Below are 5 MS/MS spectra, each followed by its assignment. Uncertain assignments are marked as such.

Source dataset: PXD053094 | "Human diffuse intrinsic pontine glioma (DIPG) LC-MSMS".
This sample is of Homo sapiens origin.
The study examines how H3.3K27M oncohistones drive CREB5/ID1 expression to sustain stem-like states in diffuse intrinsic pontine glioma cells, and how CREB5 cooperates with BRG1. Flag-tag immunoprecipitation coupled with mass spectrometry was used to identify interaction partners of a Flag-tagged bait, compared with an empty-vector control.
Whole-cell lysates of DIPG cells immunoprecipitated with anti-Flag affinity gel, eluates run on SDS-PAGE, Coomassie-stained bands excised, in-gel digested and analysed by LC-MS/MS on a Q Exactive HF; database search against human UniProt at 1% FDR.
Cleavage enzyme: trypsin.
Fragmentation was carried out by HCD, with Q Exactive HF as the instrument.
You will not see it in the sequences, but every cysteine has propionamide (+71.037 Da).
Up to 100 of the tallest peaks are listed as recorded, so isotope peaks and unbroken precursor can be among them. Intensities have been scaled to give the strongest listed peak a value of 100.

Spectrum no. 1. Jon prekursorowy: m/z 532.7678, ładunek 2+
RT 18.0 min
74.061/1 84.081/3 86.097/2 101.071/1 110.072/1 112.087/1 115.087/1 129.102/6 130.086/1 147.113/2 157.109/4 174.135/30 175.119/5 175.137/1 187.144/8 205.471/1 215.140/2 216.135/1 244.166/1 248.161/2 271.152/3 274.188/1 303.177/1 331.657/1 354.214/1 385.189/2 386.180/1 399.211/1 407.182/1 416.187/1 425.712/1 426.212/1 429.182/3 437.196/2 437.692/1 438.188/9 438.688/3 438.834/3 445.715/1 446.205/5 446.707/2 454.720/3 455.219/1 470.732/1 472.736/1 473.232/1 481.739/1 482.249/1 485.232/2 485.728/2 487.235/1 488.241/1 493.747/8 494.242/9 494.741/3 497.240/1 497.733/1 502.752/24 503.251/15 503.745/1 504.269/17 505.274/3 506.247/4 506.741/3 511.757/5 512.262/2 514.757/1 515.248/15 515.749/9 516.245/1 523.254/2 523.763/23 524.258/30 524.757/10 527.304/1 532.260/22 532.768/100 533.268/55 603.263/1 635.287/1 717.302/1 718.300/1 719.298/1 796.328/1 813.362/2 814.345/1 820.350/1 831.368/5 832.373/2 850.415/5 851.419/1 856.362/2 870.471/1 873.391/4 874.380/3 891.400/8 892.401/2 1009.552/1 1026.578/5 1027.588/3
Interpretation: unassigned

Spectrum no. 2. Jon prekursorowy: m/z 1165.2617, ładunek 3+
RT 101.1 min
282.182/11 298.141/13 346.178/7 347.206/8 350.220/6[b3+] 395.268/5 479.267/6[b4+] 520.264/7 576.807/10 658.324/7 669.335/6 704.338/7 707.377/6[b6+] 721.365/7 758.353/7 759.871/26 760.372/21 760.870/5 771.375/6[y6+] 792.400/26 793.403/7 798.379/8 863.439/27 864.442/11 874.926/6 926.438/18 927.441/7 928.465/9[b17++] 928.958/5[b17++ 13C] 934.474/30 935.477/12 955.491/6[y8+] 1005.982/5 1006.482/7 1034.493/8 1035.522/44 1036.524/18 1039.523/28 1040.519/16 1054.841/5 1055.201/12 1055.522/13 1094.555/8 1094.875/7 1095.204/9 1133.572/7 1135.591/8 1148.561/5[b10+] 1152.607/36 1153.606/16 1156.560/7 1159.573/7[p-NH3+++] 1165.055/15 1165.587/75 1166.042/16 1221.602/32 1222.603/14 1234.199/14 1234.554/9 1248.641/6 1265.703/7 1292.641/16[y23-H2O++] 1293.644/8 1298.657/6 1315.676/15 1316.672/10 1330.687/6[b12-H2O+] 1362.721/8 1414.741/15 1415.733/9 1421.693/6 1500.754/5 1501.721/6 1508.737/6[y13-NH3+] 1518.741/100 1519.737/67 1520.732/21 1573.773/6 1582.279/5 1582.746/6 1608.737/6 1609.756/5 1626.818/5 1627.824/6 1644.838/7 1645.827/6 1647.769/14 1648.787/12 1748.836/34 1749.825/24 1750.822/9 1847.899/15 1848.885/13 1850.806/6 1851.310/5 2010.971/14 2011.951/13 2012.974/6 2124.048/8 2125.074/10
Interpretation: IVHELDQGQQLSSIGVELVDNELAILYM[Oxidation]NSK with a sodium ion in place of a proton (+21.982 Da) (unlocalised), 0.40

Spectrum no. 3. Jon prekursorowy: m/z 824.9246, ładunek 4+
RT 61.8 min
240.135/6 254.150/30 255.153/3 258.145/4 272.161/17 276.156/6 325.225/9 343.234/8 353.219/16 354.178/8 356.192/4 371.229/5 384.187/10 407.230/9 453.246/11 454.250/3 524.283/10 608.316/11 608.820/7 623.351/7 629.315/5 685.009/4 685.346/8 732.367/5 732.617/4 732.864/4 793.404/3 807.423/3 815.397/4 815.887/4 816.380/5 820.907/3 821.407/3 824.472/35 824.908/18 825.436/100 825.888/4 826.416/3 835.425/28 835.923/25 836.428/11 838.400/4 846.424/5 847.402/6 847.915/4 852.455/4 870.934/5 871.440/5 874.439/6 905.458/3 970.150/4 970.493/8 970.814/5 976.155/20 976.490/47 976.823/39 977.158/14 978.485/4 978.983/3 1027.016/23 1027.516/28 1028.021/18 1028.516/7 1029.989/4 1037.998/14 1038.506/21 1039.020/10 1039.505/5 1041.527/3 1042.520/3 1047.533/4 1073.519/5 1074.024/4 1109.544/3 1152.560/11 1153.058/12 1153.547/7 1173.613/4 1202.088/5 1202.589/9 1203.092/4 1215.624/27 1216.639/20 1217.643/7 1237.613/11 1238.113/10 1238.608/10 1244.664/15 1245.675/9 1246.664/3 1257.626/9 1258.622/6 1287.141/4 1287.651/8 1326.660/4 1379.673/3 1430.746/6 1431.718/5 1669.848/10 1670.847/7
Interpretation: unknown

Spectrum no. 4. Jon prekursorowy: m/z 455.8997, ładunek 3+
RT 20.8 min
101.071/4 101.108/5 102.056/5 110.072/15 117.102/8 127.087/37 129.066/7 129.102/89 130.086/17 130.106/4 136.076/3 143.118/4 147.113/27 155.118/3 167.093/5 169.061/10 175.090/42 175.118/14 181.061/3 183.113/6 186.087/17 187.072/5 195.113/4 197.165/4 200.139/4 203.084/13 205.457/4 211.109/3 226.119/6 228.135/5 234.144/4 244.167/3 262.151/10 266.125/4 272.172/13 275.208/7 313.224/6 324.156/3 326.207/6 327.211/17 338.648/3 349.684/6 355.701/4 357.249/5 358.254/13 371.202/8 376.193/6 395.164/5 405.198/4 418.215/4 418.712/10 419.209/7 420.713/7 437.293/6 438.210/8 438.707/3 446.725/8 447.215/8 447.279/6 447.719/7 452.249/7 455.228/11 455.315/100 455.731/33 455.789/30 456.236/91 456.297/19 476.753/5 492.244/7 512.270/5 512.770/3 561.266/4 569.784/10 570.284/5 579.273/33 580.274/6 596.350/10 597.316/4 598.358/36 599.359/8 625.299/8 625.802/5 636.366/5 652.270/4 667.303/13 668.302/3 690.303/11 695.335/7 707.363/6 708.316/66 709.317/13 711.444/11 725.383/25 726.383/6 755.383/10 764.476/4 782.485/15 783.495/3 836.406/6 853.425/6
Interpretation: no confident match

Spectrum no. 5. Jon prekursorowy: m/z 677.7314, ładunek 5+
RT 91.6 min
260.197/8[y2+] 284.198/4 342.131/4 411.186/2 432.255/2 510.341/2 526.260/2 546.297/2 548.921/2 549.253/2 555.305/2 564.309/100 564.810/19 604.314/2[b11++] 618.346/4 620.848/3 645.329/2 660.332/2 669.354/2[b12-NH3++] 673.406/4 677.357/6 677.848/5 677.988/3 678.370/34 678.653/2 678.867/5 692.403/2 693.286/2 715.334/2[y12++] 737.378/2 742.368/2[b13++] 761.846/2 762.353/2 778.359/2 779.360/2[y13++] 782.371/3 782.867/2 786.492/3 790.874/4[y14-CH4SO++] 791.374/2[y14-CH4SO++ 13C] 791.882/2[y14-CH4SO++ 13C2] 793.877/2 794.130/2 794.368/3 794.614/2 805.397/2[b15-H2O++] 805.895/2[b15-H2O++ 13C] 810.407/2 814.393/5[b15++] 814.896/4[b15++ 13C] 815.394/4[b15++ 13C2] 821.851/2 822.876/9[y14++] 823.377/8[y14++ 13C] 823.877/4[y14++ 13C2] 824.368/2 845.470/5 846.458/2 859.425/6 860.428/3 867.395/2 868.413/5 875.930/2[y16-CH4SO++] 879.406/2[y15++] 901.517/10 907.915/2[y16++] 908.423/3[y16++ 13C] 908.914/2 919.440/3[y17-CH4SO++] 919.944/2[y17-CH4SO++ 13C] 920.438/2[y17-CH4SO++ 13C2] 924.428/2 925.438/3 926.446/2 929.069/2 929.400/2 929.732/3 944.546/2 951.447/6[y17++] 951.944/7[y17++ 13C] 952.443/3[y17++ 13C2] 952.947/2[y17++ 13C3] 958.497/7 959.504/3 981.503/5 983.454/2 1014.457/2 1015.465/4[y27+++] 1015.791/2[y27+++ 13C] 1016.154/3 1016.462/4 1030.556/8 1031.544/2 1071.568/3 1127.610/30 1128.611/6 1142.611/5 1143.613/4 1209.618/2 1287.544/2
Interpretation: IVKPNGEKPDEFESGISQALLELEM[Oxidation]NSDLK + a calcium ion in place of two protons (+37.947 Da) (site open), 0.40